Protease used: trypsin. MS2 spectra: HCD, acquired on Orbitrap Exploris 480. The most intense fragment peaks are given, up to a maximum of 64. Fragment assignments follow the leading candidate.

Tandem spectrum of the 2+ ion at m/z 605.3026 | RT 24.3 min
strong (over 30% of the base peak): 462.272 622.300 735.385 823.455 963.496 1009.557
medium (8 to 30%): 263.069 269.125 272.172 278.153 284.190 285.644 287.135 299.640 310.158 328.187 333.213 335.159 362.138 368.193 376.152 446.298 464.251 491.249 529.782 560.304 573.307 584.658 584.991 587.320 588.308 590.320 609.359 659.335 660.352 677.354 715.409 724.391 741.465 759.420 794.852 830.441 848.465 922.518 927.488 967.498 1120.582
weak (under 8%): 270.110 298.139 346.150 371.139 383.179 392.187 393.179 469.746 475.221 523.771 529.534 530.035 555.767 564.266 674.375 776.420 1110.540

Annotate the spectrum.
ion	m/z
y4	462.272
y5	622.300
y6	735.385
y6^2	368.193
y7	848.465
y8	963.496
y9	1110.540
y9^2	555.767
b3	362.138
b4	475.221
b5	588.308
y9-64^2	523.771
b3-64	298.139
precursor-64^2	573.307
internal M(ox)DL	376.152

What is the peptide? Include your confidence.
  VM(ox)DLIC(cam)PFAK, 99%
Apparently also in the isolation window: AQSVVDYLVSK [z=2] - b3 287.135, y3 333.213, y4 446.298, y5 609.359, y6 724.391, y7 823.455, y8 922.518, y9 1009.557